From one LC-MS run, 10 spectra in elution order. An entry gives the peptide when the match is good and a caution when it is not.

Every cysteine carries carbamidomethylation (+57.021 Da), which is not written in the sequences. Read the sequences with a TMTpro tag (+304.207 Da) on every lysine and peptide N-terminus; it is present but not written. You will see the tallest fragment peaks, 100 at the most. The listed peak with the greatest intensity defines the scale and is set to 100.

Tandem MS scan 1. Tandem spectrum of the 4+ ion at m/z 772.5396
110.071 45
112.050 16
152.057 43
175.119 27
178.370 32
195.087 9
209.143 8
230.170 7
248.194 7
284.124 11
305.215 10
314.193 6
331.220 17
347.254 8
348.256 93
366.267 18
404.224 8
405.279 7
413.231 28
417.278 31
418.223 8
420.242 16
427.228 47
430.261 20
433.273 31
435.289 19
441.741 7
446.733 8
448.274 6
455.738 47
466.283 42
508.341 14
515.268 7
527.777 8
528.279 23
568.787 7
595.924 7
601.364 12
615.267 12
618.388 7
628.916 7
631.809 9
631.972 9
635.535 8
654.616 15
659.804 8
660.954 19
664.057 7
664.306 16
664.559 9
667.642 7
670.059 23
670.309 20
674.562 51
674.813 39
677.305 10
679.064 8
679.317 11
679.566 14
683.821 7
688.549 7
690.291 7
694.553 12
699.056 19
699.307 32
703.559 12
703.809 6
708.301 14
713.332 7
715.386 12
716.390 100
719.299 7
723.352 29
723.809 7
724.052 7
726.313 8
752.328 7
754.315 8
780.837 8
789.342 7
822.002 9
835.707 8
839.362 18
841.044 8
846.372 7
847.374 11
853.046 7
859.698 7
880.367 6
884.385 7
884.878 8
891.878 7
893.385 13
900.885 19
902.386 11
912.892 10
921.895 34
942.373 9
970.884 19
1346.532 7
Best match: GAPADHGPEGS[+79.9663]GGERHS[+79.9663]DT[+79.9663]DS[+79.9663]DRR
ID confidence: 80%
Assigned peaks: 110.071 = Imm-H, 175.119 = y1, 284.124 = int(PAD), 305.215 = tag ion, 314.193 = y2-NH3, 331.220 = y2, 405.279 = a2, 418.223 = b6-H2O^2+, 427.228 = b6^2+, 433.273 = b2, 446.733 = b7-H2O^2+, 455.738 = b7^2+, 515.268 = y4-H3PO4, 568.787 = b9^2+, 601.364 = b4, 631.809 = b11-H3PO4^2+, 716.390 = b5

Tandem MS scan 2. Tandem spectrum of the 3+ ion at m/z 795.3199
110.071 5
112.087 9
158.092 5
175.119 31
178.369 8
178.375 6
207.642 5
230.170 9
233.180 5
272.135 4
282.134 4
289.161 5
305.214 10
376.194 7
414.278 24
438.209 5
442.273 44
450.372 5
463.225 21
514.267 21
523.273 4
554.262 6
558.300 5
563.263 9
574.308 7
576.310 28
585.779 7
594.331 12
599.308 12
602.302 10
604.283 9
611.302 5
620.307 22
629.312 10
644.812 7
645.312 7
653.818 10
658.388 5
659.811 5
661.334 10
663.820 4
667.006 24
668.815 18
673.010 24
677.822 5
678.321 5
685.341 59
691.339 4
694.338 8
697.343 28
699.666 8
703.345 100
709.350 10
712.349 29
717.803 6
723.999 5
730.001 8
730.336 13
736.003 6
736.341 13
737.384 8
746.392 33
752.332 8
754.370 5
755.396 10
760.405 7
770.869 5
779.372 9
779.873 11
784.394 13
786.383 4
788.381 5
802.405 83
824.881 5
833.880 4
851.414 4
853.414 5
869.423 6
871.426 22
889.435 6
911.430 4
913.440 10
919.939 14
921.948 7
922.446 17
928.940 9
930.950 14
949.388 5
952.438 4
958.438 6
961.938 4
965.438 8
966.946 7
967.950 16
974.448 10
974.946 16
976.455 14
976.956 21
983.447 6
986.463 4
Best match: none found

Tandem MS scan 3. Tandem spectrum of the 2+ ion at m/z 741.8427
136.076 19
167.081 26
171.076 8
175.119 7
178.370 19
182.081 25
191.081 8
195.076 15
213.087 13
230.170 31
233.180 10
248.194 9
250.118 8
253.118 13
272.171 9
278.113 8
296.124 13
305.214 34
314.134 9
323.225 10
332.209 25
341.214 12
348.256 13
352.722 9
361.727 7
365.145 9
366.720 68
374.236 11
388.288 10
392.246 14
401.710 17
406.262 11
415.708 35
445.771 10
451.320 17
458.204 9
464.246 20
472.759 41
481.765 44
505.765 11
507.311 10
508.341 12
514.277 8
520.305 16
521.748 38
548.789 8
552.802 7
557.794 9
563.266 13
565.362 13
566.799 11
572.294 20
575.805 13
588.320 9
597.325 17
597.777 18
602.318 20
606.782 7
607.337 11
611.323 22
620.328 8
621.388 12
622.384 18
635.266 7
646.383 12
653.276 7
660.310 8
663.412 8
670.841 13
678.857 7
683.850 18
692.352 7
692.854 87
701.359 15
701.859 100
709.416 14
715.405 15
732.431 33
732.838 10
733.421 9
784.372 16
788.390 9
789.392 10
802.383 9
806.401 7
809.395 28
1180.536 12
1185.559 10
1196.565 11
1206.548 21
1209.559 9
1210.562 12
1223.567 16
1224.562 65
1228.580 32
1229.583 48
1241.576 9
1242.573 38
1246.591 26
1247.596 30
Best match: TTRS[+79.9663]PDTSAY
ID confidence: 99%
Assigned peaks: 136.076 = Imm-Y, 182.081 = y1, 253.118 = y2, 296.124 = int(PDT-H2O), 305.214 = tag ion, 314.134 = int(PDT), 406.262 = b1, 472.759 = b6-H3PO4^2+, 507.311 = b2, 521.748 = b6^2+, 563.266 = b7-H2O^2+, 566.799 = b8-H3PO4^2+, 602.318 = b9-H3PO4^2+, 606.782 = b8-H2O^2+, 635.266 = y6-H2O, 646.383 = b3-NH3, 653.276 = y6, 663.412 = b3, 692.854 = precursor-H3PO4^2+, 732.431 = b4-H3PO4, 732.838 = precursor-H2O^2+

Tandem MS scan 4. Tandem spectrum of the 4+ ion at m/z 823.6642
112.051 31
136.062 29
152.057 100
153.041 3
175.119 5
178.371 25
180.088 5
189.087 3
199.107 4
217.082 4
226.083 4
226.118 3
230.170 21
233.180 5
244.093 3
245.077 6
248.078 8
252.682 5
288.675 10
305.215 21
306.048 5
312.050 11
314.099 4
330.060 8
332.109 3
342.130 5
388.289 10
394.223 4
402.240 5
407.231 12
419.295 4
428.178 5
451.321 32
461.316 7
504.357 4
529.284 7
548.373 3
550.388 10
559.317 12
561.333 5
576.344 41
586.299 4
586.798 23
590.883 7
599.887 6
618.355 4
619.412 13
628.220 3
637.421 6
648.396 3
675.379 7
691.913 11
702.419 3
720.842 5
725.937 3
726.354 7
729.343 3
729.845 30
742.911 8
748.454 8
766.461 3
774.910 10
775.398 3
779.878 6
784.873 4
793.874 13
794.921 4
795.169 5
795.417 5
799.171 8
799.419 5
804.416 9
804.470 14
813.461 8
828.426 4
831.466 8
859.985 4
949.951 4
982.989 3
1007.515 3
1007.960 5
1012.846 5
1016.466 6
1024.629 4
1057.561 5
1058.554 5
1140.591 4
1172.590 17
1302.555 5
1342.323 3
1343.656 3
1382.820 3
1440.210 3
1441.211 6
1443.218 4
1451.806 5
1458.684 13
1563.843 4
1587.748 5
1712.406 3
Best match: RDPGTPEN[+0.9840]GNDQPQS[+79.9663]DKESVK
ID confidence: 90%
Assigned peaks: 288.675 = b2^2+, 305.215 = tag ion, 342.130 = int(PEN[+0.9840]), 407.231 = b5-H2O^2+, 451.321 = y1, 461.316 = b1, 529.284 = b7^2+, 550.388 = y2, 559.317 = b2-NH3, 576.344 = b2, 586.798 = b8^2+, 590.883 = y5-H2O^2+, 599.887 = y5^2+, 619.412 = y3-H2O, 628.220 = int(PEN[+0.9840]GND), 637.421 = y3, 648.396 = y6-H2O^2+, 691.913 = y7-H3PO4^2+, 720.842 = b11-H2O^2+, 729.845 = b11^2+, 748.454 = y4-H2O, 766.461 = y4, 784.873 = b12-H2O^2+, 793.874 = b12^2+, 799.171 = precursor-H3PO4^4+, 799.419 = precursor-H3PO4^4+ 13C, 804.470 = y9-H3PO4^2+, 813.461 = b5-H2O, 831.466 = b5, 1057.561 = b7, 1172.590 = b8, 1343.656 = b10, 1382.820 = y7-H3PO4, 1458.684 = b11

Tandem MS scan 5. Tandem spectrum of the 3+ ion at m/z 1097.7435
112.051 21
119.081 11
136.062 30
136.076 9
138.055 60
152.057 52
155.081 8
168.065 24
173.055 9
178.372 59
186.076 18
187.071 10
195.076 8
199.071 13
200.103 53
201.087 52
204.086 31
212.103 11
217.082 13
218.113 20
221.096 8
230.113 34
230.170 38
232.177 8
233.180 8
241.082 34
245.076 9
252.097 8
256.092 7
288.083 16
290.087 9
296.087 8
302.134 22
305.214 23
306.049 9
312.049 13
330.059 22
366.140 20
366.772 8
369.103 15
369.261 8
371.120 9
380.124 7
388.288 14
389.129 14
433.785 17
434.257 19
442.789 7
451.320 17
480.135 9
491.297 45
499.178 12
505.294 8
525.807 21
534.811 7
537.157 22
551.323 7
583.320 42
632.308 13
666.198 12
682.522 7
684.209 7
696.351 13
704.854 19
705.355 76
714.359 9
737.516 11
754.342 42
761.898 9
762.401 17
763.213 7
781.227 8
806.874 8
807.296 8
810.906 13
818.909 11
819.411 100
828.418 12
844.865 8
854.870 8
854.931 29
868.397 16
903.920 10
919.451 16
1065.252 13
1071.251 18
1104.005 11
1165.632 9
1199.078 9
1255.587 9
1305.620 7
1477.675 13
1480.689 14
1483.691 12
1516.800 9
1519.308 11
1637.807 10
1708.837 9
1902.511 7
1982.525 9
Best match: KEDS[+79.9663]DEDLDAES[+79.9663]DS[+79.9663]DGEDGDTQA
ID confidence: 90%
Assigned peaks: 200.103 = y2-H2O, 201.087 = y2-NH3, 218.113 = y2, 288.083 = int(DGD), 302.134 = y3-NH3, 305.214 = tag ion, 369.261 = b1^2+, 389.129 = int(DGDT), 433.785 = b2^2+, 491.297 = b3^2+, 525.807 = b4-H3PO4^2+, 583.320 = b5-H3PO4^2+, 632.308 = b5^2+, 705.355 = b7-H3PO4^2+, 737.516 = b1, 754.342 = b7^2+, 761.898 = b8-H3PO4^2+, 819.411 = b9-H3PO4^2+, 854.931 = b10-H3PO4^2+, 868.397 = b9^2+, 903.920 = b10^2+, 919.451 = b11-H3PO4^2+, 1165.632 = b5-H3PO4, 1637.807 = b9-H3PO4, 1708.837 = b10-H3PO4

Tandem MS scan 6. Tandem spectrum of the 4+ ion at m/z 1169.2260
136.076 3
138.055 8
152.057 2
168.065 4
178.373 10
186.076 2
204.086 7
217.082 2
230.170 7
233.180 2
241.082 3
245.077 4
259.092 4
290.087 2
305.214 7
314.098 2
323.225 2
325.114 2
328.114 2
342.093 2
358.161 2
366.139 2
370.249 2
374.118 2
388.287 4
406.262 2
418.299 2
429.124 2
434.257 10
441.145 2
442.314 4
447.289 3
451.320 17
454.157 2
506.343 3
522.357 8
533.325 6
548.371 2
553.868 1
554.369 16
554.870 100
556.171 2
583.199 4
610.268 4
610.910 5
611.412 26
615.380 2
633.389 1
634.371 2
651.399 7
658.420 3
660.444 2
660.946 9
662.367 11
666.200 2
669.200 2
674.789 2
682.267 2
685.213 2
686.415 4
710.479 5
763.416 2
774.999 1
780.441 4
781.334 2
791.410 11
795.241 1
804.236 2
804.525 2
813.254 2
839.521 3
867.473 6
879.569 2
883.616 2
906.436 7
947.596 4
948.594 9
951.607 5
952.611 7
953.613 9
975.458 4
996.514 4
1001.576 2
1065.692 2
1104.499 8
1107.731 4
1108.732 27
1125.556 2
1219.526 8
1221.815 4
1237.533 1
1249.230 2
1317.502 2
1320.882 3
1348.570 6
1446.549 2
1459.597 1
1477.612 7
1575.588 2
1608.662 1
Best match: EVEEDS[+79.9663]EDEEMS[+79.9663]EDEDDS[+79.9663]S[+79.9663]GEEEVVIPQKK
ID confidence: 98%
Assigned peaks: 217.082 = int(ED-CO), 241.082 = int(EE-H2O), 245.077 = int(ED), 259.092 = int(EE), 305.214 = tag ion, 358.161 = int(VEE), 370.249 = y4^3+, 374.118 = int(EED), 406.262 = a1, 434.257 = b1, 442.314 = y2^2+, 451.320 = y1, 506.343 = y3^2+, 533.325 = b2, 554.870 = y4^2+, 611.412 = y5^2+, 634.371 = a3, 658.420 = int(PQK), 660.946 = y6^2+, 662.367 = b3, 710.479 = y7^2+, 763.416 = a4, 774.999 = y8^2+, 791.410 = b4, 839.521 = y9^2+, 883.616 = y2, 906.436 = b5, 975.458 = b6-H3PO4, 1104.499 = b7-H3PO4, 1108.732 = y4, 1219.526 = b8-H3PO4, 1221.815 = y5, 1317.502 = b8, 1320.882 = y6, 1348.570 = b9-H3PO4, 1446.549 = b9, 1477.612 = b10-H3PO4, 1575.588 = b10, 1608.662 = b11-H3PO4

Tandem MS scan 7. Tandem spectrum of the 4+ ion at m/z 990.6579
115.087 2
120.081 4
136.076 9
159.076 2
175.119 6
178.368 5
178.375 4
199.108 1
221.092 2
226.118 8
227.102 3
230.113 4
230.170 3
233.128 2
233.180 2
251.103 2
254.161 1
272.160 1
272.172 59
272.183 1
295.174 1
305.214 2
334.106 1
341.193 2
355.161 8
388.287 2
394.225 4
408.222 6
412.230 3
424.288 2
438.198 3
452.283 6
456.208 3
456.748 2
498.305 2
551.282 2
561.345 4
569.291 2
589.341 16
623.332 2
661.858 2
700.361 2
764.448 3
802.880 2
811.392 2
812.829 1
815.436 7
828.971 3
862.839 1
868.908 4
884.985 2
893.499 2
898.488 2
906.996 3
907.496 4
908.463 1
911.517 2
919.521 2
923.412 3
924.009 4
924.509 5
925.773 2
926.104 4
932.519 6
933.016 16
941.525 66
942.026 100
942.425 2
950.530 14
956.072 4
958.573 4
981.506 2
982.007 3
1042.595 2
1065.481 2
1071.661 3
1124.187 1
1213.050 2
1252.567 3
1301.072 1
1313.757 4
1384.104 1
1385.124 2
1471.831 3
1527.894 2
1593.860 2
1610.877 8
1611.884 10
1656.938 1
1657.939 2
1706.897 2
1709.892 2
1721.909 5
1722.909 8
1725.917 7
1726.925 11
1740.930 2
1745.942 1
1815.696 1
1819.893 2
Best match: FHPEPYGLEDDQRSMGYDDLDYGMMS[+79.9663]DYGTA
ID confidence: 15%
Alternative assignments: FHPEPYGLEDDQRS[+79.9663]MGYDDLDYGMMSDYGTA - 15%; FHPEPYGLEDDQRSMGYDDLDY[+79.9663]GMMSDYGTA - 10%; FHPEPYGLEDDQRSMGY[+79.9663]DDLDYGMMSDYGTA - 10%
The fragments leave the site open.
Assigned peaks, assuming the first: 120.081 = Imm-F, 136.076 = Imm-Y, 230.113 = y3-H2O, 295.174 = b2^2+, 305.214 = tag ion, 408.222 = b4^2+, 424.288 = a1, 452.283 = b1, 456.748 = b5^2+, 561.345 = a2, 589.341 = b2, 623.332 = b8^2+, 802.880 = b11^2+, 815.436 = b4, 1384.104 = b21-H2O^2+

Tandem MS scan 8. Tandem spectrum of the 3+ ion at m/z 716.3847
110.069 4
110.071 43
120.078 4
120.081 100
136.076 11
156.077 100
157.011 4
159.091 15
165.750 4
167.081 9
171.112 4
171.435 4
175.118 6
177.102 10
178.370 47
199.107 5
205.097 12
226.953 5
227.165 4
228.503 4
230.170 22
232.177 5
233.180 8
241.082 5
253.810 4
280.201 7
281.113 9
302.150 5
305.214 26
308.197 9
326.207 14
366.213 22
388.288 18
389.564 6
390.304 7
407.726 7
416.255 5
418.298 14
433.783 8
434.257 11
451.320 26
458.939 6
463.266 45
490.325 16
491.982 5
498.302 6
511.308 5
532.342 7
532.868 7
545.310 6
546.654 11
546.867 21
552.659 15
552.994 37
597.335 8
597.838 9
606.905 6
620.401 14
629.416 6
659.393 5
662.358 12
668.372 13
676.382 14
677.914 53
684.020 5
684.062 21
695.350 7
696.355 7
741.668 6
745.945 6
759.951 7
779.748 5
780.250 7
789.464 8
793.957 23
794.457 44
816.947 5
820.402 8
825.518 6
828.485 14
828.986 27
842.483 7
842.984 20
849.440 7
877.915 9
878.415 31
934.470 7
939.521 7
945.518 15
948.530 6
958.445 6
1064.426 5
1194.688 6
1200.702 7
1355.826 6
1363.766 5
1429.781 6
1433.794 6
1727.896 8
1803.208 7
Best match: LKELFDYS[+79.9663]PPLH
ID confidence: 99%
Assigned peaks: 110.071 = Imm-H, 120.081 = Imm-F, 136.076 = Imm-Y, 156.077 = y1, 305.214 = tag ion, 308.197 = int(PPL), 366.213 = y3, 390.304 = a1, 418.298 = b1, 463.266 = y4, 490.325 = b3^2+, 546.867 = b4^2+, 620.401 = b5^2+, 677.914 = b6^2+, 695.350 = y6-H3PO4, 793.957 = b8-H3PO4^2+, 842.483 = b9-H3PO4^2+

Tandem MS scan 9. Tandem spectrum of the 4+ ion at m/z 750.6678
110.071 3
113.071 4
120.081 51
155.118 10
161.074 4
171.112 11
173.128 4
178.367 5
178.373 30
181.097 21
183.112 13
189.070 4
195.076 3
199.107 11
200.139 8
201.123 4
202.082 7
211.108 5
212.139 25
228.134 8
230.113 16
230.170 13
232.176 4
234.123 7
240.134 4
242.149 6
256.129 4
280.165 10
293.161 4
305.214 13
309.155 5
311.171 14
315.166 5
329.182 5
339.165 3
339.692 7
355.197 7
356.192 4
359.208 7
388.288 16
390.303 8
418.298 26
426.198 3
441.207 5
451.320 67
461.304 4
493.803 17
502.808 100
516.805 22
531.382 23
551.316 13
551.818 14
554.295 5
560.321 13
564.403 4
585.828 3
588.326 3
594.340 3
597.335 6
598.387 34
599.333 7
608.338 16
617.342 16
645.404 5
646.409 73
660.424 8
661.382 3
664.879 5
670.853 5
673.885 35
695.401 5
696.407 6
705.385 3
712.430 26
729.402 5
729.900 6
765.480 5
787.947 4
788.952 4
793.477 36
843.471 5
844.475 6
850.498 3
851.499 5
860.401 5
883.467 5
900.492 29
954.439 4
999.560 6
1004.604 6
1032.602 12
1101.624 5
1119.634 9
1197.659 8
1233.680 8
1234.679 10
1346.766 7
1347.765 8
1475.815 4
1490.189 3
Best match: LLDFGS[-18.0106]LSNLQVTQPTVGMNFK
ID confidence: 80%
Alternative assignments: LLDFGSLS[-18.0106]NLQVTQPTVGMNFK - 10%
The fragments leave the site open.
Assigned peaks, assuming the first: 120.081 = Imm-F, 240.134 = int(GS[-18.0106]L), 305.214 = tag ion, 311.171 = int(QVT-H2O), 315.166 = int(LSN), 329.182 = int(QVT), 355.197 = int(PTVG), 356.192 = int(NLQ), 390.303 = a1, 418.298 = b1, 451.320 = y1, 531.382 = b2, 598.387 = y2, 599.333 = y8^2+, 646.409 = b3, 695.401 = y3-NH3, 712.430 = y3, 765.480 = a4, 793.477 = b4, 843.471 = y4, 850.498 = b5, 883.467 = y5-NH3, 900.492 = y5, 999.560 = y6, 1004.604 = a7, 1032.602 = b7, 1101.624 = b8-H2O, 1119.634 = b8, 1197.659 = y8, 1233.680 = b9, 1234.679 = b9 13C, 1346.766 = b10, 1347.765 = b10 13C

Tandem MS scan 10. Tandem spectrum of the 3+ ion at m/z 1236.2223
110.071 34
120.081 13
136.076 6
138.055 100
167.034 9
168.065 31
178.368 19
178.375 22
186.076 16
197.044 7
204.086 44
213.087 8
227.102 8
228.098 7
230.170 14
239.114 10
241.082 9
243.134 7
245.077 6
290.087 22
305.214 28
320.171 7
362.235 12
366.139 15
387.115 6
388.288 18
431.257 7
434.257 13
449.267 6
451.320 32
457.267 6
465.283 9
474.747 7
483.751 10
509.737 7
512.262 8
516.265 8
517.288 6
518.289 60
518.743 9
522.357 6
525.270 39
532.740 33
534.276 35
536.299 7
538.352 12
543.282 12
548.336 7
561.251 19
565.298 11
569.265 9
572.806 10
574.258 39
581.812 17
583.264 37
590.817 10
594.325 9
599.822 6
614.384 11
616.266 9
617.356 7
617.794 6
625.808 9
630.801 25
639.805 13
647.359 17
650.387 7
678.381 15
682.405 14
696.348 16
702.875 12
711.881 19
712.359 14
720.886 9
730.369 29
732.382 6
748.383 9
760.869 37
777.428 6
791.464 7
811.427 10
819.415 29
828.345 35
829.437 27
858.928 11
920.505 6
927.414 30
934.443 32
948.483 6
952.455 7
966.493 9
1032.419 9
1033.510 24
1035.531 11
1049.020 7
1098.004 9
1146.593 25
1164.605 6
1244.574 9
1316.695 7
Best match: GSS[+79.9663]PDVHTLLEITEESDAVLVDKS[+79.9663]DS[+79.9663]D
ID confidence: 70%
Alternative assignments: GSS[+79.9663]PDVHTLLEIT[+79.9663]EESDAVLVDKS[+79.9663]DSD - 10%; GSS[+79.9663]PDVHTLLEITEES[+79.9663]DAVLVDKS[+79.9663]DSD - 5%
The fragments leave the site open.
Assigned peaks, assuming the first: 110.071 = Imm-H, 305.214 = tag ion, 362.235 = b1, 431.257 = b2-H2O, 449.267 = b2, 457.267 = int(TLLE), 465.283 = int(HTLL), 483.751 = b7-H3PO4^2+, 518.289 = b3-H3PO4, 532.740 = b7^2+, 534.276 = b8-H3PO4^2+, 574.258 = b8-H2O^2+, 583.264 = b8^2+, 590.817 = b9-H3PO4^2+, 616.266 = b3, 630.801 = b9-H2O^2+, 639.805 = b9^2+, 647.359 = b10-H3PO4^2+, 696.348 = b10^2+, 711.881 = b11-H3PO4^2+, 730.369 = b5-H3PO4, 760.869 = b11^2+, 828.345 = b5, 829.437 = b6-H3PO4, 858.928 = b13-H2O^2+, 927.414 = b6, 966.493 = b7-H3PO4, 1032.419 = y6-H3PO4, 1049.020 = b17-H3PO4^2+, 1098.004 = b17^2+, 1244.574 = y8-H3PO4

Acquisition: Material from Mus musculus was analysed. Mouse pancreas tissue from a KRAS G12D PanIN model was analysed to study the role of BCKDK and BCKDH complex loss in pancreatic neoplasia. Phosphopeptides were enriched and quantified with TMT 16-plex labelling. The sample: material: pancreas tissue; extract: phosphopeptide enrichment (Fe-NTA). Proteins were cut into peptides with trypsin. Data were collected with HCD fragmentation on Orbitrap Fusion Lumos.